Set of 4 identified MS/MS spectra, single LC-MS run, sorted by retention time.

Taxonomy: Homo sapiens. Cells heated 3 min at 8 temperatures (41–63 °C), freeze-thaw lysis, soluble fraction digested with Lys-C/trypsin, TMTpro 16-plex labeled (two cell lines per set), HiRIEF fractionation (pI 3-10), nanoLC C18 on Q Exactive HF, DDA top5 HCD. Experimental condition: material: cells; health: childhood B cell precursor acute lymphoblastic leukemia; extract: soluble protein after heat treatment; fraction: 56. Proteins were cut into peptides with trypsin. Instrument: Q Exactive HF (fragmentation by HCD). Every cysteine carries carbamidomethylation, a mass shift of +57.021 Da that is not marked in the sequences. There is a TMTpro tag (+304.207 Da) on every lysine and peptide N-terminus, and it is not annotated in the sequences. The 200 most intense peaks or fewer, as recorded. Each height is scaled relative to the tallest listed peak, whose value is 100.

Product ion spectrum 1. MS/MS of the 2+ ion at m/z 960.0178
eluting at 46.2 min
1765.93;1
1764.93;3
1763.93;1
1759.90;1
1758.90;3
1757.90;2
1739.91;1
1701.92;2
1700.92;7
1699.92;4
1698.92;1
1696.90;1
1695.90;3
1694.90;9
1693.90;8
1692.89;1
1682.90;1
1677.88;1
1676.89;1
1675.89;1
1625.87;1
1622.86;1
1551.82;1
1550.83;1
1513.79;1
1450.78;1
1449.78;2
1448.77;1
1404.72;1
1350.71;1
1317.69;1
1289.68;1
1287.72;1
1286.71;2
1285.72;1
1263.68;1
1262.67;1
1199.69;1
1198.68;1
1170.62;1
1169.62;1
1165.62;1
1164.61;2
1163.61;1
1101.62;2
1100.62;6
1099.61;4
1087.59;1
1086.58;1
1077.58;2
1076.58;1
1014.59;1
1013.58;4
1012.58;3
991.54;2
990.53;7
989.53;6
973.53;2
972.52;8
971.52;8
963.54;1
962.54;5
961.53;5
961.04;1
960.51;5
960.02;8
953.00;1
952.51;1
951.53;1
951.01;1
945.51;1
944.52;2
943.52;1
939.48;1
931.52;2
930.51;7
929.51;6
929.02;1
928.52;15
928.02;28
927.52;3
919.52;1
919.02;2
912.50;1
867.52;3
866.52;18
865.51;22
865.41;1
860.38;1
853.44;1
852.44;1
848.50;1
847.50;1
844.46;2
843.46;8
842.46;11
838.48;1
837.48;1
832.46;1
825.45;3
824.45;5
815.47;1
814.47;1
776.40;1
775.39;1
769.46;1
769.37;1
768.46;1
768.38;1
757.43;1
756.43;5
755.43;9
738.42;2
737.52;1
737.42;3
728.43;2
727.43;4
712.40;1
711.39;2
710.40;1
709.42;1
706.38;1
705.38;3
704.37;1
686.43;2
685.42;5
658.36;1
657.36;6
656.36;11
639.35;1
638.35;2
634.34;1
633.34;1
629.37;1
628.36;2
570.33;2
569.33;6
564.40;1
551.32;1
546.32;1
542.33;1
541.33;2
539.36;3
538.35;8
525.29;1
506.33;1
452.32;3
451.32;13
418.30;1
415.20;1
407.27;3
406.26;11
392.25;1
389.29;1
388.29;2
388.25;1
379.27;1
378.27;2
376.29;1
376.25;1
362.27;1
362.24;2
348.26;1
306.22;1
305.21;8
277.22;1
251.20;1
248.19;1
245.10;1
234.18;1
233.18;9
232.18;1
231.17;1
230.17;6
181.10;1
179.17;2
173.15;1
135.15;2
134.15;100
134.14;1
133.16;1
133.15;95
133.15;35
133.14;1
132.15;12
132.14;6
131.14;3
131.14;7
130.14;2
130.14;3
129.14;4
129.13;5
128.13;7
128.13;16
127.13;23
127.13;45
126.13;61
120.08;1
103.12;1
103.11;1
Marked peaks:
- y1 +K, 451.32
- y2 +S, 538.35
- y3 +F, 685.42
- y4 +M[Oxidation], 832.46
- y5 +P, 929.51
- y6 +F, 1076.58
- y7 +S, 1163.61
- y8 +V, 1262.67
- b1 +T, 406.26
- b2 +Y, 569.33
- b3 +S, 656.36
- b4 +V, 755.43
- b5 +S, 842.46
- b6 +F, 989.53
- b7 +P, 1086.58
- y4-CH4SO, 768.46
- y5-CH4SO, 865.51
- y6-CH4SO, 1012.58
- y7-CH4SO, 1099.61
- y8-CH4SO, 1198.68
- y9-CH4SO, 1285.72
- y10-CH4SO, 1448.77
- b2-H2O, 551.32
- b3-H2O, 638.35
- b4-H2O, 737.42
- b5-H2O, 824.45
- b6-H2O, 971.52
- b8-CH4SO, 1169.62
- a1, 378.27
- a2, 541.33
- a3, 628.36
- a4, 727.43
- a5, 814.47
- a6, 961.53
- p-CH4SO^2, 927.52
- p-NH3^2, 951.01
- imm. F, 120.08
- intact tag, 305.21
- reporter ion, 126.13
- reporter ion, 127.13
- reporter ion, 127.13
- reporter ion, 128.13
- reporter ion, 128.13
- reporter ion, 129.13
- reporter ion, 129.14
- reporter ion, 130.14
- reporter ion, 130.14
- reporter ion, 131.14
- reporter ion, 131.14
- reporter ion, 132.14
- reporter ion, 132.15
- reporter ion, 133.14
- reporter ion, 133.15
- reporter ion, 133.15
- reporter ion, 134.15
- reporter ion, 135.15
- intact tag iso1, 306.22
- a1 iso1, 379.27
- b1 iso1, 407.27
- y1 iso1, 452.32
- y2 iso1, 539.36
- a2 iso1, 542.33
- b2 iso1, 570.33
- a3 iso1, 629.37
- b3-H2O iso1, 639.35
- b3 iso1, 657.36
- b3 iso2, 658.36
- y3 iso1, 686.43
- a4 iso1, 728.43
- b4-H2O iso1, 738.42
- b4 iso1, 756.43
- b4 iso2, 757.43
- y4-CH4SO iso1, 769.46
- a5 iso1, 815.47
- b5-H2O iso1, 825.45
- b5 iso1, 843.46
- b5 iso2, 844.46
- y5-CH4SO iso1, 866.52
- y5-CH4SO iso2, 867.52
- p-CH4SO^2 iso1, 928.02
- p-CH4SO^2 iso2, 928.52
- p-CH4SO^2 iso3, 929.02
- y5 iso1, 930.51
- y5 iso2, 931.52
- a6 iso1, 962.54
- a6 iso2, 963.54
- b6-H2O iso1, 972.52
- b6-H2O iso2, 973.53
- b6 iso1, 990.53
- b6 iso2, 991.54
- y6-CH4SO iso1, 1013.58
- y6-CH4SO iso2, 1014.59
- y6 iso1, 1077.58
- b7 iso1, 1087.59
- y7-CH4SO iso1, 1100.62
- y7-CH4SO iso2, 1101.62
- y7 iso1, 1164.61
- y7 iso2, 1165.62
- b8-CH4SO iso1, 1170.62
- y8-CH4SO iso1, 1199.69
- y8 iso1, 1263.68
- y9-CH4SO iso1, 1286.71
- y9-CH4SO iso2, 1287.72
- y10-CH4SO iso1, 1449.78
- y10-CH4SO iso2, 1450.78
Possible sequences: {"TYSVSFPM[Oxidation]FSK via the M+1 peak": "99%"}
Precursor neutral mass: 1918.021 Da (M+1 peak)

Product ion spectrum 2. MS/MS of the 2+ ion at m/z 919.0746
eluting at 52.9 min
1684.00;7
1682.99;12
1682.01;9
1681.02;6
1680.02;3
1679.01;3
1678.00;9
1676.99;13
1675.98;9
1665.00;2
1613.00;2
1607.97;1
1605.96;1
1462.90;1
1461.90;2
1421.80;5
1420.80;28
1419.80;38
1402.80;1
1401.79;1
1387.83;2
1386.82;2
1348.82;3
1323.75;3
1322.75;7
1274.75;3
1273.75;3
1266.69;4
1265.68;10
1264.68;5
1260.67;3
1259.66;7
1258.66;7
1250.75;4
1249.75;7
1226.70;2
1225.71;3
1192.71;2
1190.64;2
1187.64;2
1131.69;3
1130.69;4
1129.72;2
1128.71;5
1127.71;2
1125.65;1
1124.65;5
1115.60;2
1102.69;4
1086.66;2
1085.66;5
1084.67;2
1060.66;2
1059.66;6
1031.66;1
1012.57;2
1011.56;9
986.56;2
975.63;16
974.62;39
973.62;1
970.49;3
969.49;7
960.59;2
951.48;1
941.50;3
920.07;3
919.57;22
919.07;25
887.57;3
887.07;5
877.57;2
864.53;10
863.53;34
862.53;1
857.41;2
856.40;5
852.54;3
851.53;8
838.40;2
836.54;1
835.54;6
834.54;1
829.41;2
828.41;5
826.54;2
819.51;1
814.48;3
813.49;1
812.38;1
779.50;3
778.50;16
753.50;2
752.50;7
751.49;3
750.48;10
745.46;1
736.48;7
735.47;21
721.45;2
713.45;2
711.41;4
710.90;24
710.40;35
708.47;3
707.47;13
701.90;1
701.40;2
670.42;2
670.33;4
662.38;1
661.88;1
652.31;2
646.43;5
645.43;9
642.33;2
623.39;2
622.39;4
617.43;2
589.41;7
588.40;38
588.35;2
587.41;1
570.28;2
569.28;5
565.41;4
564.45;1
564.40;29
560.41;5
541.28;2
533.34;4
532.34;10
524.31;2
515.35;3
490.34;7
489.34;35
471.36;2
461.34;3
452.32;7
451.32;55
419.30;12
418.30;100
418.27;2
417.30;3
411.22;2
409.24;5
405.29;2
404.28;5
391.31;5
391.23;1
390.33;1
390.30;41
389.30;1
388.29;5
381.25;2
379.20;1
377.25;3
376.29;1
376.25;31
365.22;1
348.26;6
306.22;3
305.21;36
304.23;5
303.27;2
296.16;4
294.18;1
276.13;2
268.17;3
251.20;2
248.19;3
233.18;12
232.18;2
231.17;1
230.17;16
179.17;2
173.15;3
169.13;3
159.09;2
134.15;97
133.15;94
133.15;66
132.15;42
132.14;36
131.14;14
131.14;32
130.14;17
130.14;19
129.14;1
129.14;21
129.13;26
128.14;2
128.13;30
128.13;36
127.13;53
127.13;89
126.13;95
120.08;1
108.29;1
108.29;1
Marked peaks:
- y1 +K, 451.32
- y2 +L, 564.40
- y3 +E[Methyl], 707.47
- y4 +A, 778.50
- y5 +V, 877.57
- y6 +P, 974.62
- y7 +Q, 1102.69
- y8 +F, 1249.75
- y9 +V, 1348.82
- y10 +L, 1461.90
- b1 +A, 376.25
- b2 +L, 489.34
- b3 +V, 588.40
- b4 +F, 735.47
- b5 +Q, 863.53
- b6 +P, 960.59
- b7 +V, 1059.66
- b8 +A, 1130.69
- b9 +E[Methyl], 1273.75
- y7-H2O, 1084.67
- y7-NH3, 1085.66
- a1, 348.26
- a2, 461.34
- a3, 560.41
- a5, 835.54
- a7, 1031.66
- p^2, 919.07
- internal PVA, 268.17
- internal PVAE[Methyl], 411.22
- internal PVAE[Methyl]L, 524.31
- imm. F, 120.08
- intact tag, 305.21
- reporter ion, 126.13
- reporter ion, 127.13
- reporter ion, 127.13
- reporter ion, 128.13
- reporter ion, 128.13
- reporter ion, 128.14
- reporter ion, 129.13
- reporter ion, 129.14
- reporter ion, 129.14
- reporter ion, 130.14
- reporter ion, 130.14
- reporter ion, 131.14
- reporter ion, 131.14
- reporter ion, 132.14
- reporter ion, 132.15
- reporter ion, 133.15
- reporter ion, 133.15
- reporter ion, 134.15
- intact tag iso1, 306.22
- b1 iso1, 377.25
- y1 iso1, 452.32
- b2 iso1, 490.34
- y2 iso1, 565.41
- b3 iso1, 589.41
- y3 iso1, 708.47
- b4 iso1, 736.48
- y4 iso1, 779.50
- a5 iso1, 836.54
- b5 iso1, 864.53
- p^2 iso1, 919.57
- p^2 iso2, 920.07
- y6 iso1, 975.63
- b7 iso1, 1060.66
- y7-NH3 iso1, 1086.66
- b8 iso1, 1131.69
- y8 iso1, 1250.75
- b9 iso1, 1274.75
- y10 iso1, 1462.90
Possible sequences: {"ALVFQPVAE[Methyl]LK": "90%"}
Mass error: -1.3 ppm; Precursor neutral mass: 1836.135 Da

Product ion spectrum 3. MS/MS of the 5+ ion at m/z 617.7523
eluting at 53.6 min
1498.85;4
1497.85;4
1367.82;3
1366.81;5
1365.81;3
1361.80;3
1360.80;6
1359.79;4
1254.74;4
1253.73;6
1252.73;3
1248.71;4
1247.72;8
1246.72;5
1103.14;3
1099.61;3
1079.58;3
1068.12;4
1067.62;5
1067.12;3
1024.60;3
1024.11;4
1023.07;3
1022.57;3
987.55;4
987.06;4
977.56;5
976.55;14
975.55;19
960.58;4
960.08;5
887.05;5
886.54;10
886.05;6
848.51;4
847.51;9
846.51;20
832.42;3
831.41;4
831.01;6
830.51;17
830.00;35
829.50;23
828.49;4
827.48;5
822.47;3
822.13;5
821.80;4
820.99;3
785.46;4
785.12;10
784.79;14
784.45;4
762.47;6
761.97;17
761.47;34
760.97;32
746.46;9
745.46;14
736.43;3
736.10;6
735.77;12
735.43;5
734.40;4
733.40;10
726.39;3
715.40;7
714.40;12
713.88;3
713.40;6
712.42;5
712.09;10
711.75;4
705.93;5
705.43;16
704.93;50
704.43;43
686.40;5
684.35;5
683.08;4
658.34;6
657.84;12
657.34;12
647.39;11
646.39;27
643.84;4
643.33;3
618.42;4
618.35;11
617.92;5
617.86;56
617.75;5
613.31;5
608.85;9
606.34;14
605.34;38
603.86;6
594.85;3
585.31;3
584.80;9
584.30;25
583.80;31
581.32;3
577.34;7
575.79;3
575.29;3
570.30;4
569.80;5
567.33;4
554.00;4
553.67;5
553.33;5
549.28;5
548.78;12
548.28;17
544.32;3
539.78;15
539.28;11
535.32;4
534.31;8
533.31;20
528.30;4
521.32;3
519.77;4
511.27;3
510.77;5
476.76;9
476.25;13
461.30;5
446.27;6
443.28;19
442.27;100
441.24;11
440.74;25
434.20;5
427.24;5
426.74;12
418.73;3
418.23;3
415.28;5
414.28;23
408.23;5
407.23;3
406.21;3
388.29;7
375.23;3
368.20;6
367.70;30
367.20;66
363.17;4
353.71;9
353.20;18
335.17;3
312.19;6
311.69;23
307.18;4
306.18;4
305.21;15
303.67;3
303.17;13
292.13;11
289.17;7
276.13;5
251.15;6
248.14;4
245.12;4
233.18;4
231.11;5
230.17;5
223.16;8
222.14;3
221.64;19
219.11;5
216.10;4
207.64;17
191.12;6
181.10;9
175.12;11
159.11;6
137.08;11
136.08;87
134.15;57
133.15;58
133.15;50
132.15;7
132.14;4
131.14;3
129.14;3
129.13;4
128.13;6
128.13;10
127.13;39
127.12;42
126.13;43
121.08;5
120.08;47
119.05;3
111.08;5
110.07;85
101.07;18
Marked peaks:
- y1 +R, 175.12
- y3 +LS, 375.23
- y4 +A, 446.27
- y5 +S, 533.31
- y6 +L, 646.39
- y7 +V, 745.46
- y8 +T, 846.51
- y9 +E, 975.55
- y10^2 +K, 704.43
- y11^2 +I, 760.97
- y12^2 +H, 829.50
- y12^3, 553.33
- y13^2 +L, 886.05
- y17^2, 1067.12
- y17^3, 711.75
- y18^3 +A, 735.43
- y19^3 +F, 784.45
- b1 +H, 442.27
- b1^2, 221.64
- b2 +Y, 605.34
- b2^2, 303.17
- b3 +Q, 733.40
- b3^2, 367.20
- b4^2 +F, 440.74
- b5^2 +A, 476.25
- b6^2 +S, 519.77
- b7^2 +G, 548.28
- b8^2 +A, 583.80
- b9^2 +F, 657.34
- b10^2 +L, 713.88
- y2-NH3, 245.12
- y12-NH3^2, 820.99
- b6-H2O^2, 510.77
- b7-H2O^2, 539.28
- b8-NH3^2, 575.29
- a1, 414.28
- a2, 577.34
- internal FA-CO, 191.12
- internal ASG, 216.10
- internal FA, 219.11
- internal LH-CO, 223.16
- internal QF-CO, 248.14
- internal LH, 251.15
- internal QF, 276.13
- internal YQ, 292.13
- internal FASG, 363.17
- internal QFAS, 434.20
- imm. Q, 101.07
- imm. H, 110.07
- imm. F, 120.08
- imm. Y, 136.08
- intact tag, 305.21
- reporter ion, 126.13
- reporter ion, 127.12
- reporter ion, 127.13
- reporter ion, 128.13
- reporter ion, 128.13
- reporter ion, 129.13
- reporter ion, 129.14
- reporter ion, 131.14
- reporter ion, 132.14
- reporter ion, 132.15
- reporter ion, 133.15
- reporter ion, 133.15
- reporter ion, 134.15
- imm. H iso1, 111.08
- imm. F iso1, 121.08
- imm. Y iso1, 137.08
- b1^2 iso1, 222.14
- b2^2 iso1, 303.67
- b3^2 iso1, 367.70
- b3^2 iso2, 368.20
- a1 iso1, 415.28
- b4^2 iso1, 441.24
- b1 iso1, 443.28
- b5^2 iso1, 476.76
- b6-H2O^2 iso1, 511.27
- y5 iso1, 534.31
- y5 iso2, 535.32
- b7-H2O^2 iso1, 539.78
- b7^2 iso1, 548.78
- b7^2 iso2, 549.28
- y12^3 iso1, 553.67
- y12^3 iso2, 554.00
- b8-NH3^2 iso1, 575.79
- b8^2 iso1, 584.30
- b8^2 iso2, 584.80
- b2 iso1, 606.34
- y6 iso1, 647.39
- b9^2 iso1, 657.84
- b9^2 iso2, 658.34
- y10^2 iso1, 704.93
- y10^2 iso2, 705.43
- y10^2 iso3, 705.93
- y17^3 iso1, 712.09
- y17^3 iso2, 712.42
- b3 iso1, 734.40
- y18^3 iso1, 735.77
- y18^3 iso2, 736.10
- y18^3 iso3, 736.43
- y7 iso1, 746.46
- y11^2 iso1, 761.47
- y11^2 iso2, 761.97
- y11^2 iso3, 762.47
- y19^3 iso1, 784.79
- y19^3 iso2, 785.12
- y19^3 iso3, 785.46
- y12^2 iso1, 830.00
- y12^2 iso2, 830.51
- y12^2 iso3, 831.01
- y8 iso1, 847.51
- y8 iso2, 848.51
- y13^2 iso1, 886.54
- y13^2 iso2, 887.05
- y9 iso1, 976.55
- y9 iso2, 977.56
- y17^2 iso1, 1067.62
- y17^2 iso2, 1068.12
Possible sequences: {"HYQFASGAFLHIKETVLSALSR via the M+1 peak": "99%"}
Precursor neutral mass: 3083.725 Da (M+1 peak)

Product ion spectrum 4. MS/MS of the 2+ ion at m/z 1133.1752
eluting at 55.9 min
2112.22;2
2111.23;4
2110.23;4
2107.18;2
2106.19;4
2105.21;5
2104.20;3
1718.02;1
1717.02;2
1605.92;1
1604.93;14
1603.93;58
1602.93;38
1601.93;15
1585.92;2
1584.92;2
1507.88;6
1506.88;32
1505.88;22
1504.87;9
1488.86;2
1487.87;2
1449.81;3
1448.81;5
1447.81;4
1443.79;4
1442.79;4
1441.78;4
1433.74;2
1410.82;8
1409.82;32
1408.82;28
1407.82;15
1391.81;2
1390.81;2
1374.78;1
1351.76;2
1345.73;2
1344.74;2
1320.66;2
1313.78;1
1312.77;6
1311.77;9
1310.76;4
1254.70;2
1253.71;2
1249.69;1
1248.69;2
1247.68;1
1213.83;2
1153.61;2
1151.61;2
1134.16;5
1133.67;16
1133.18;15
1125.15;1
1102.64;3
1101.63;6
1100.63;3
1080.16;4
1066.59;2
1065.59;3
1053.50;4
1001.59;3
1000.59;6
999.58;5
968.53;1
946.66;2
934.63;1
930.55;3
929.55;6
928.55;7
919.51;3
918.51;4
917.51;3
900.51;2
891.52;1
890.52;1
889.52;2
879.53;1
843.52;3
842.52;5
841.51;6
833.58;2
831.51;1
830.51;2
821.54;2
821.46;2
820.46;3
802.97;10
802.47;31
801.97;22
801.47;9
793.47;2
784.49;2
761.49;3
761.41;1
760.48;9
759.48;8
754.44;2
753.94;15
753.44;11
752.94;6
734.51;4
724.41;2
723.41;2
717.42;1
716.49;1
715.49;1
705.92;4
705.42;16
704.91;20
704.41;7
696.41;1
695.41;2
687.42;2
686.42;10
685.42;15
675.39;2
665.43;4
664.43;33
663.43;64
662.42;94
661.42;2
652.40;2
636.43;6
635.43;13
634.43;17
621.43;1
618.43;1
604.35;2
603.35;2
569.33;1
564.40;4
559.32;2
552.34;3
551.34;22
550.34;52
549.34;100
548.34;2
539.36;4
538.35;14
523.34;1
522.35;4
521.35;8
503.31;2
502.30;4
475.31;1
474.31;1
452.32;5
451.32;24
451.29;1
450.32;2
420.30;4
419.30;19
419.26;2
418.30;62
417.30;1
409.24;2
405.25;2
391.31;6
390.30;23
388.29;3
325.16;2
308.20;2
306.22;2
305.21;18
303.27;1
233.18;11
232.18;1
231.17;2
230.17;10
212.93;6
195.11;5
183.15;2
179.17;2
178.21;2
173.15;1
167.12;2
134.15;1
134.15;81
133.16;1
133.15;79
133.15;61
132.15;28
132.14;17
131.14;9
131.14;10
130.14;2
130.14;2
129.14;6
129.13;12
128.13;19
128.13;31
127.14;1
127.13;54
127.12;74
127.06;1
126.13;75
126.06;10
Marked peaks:
- y1 +K, 451.32
- y2 +S, 538.35
- y3 +F, 685.42
- y4 +V, 784.49
- y5 +G, 841.51
- y6 +S, 928.55
- y7 +A, 999.58
- y8 +T, 1100.63
- y10 +PL, 1310.76
- y11 +P, 1407.82
- y11^2, 704.41
- y12 +P, 1504.87
- y12^2, 752.94
- y13 +P, 1601.93
- y13^2, 801.47
- b1 +L, 418.30
- b2 +M, 549.34
- b3 +L, 662.42
- b4 +P, 759.48
- y11-H2O^2, 695.41
- a1, 390.30
- a2, 521.35
- a3, 634.43
- internal PP-CO, 167.12
- internal PP, 195.11
- internal LPP, 308.20
- internal LPPP, 405.25
- internal PPLT, 409.24
- internal PPPPL, 502.30
- internal PPPPLT, 603.35
- intact tag, 305.21
- reporter ion, 126.13
- reporter ion, 127.12
- reporter ion, 127.13
- reporter ion, 127.14
- reporter ion, 128.13
- reporter ion, 128.13
- reporter ion, 129.13
- reporter ion, 129.14
- reporter ion, 130.14
- reporter ion, 130.14
- reporter ion, 131.14
- reporter ion, 131.14
- reporter ion, 132.14
- reporter ion, 132.15
- reporter ion, 133.15
- reporter ion, 133.15
- reporter ion, 133.16
- reporter ion, 134.15
- reporter ion, 134.15
- intact tag iso1, 306.22
- a1 iso1, 391.31
- b1 iso1, 419.30
- b1 iso2, 420.30
- y1 iso1, 452.32
- internal PPPPL iso1, 503.31
- a2 iso1, 522.35
- y2 iso1, 539.36
- b2 iso1, 550.34
- a3 iso1, 635.43
- a3 iso2, 636.43
- b3 iso1, 663.43
- b3 iso2, 664.43
- b3 iso3, 665.43
- y3 iso1, 686.42
- y3 iso2, 687.42
- y11^2 iso1, 704.91
- y11^2 iso2, 705.42
- y11^2 iso3, 705.92
- y12^2 iso1, 753.44
- y12^2 iso2, 753.94
- y12^2 iso3, 754.44
- b4 iso1, 760.48
- b4 iso2, 761.49
- y13^2 iso1, 801.97
- y13^2 iso2, 802.47
- y13^2 iso3, 802.97
- y5 iso1, 842.52
- y5 iso2, 843.52
- y6 iso1, 929.55
- y6 iso2, 930.55
- y7 iso1, 1000.59
- y7 iso2, 1001.59
- y8 iso1, 1101.63
- y8 iso2, 1102.64
- y10 iso1, 1311.77
- y10 iso2, 1312.77
- y10 iso3, 1313.78
- y11 iso1, 1408.82
- y11 iso2, 1409.82
- y11 iso3, 1410.82
- y12 iso1, 1505.88
- y12 iso2, 1506.88
- y12 iso3, 1507.88
- y13 iso1, 1602.93
- y13 iso2, 1603.93
- y13 iso3, 1604.93
Possible sequences: {"LMLPPPPLTASGVFSK via the M+2 peak": "99%"}
Precursor neutral mass: 2264.336 Da (M+2 peak)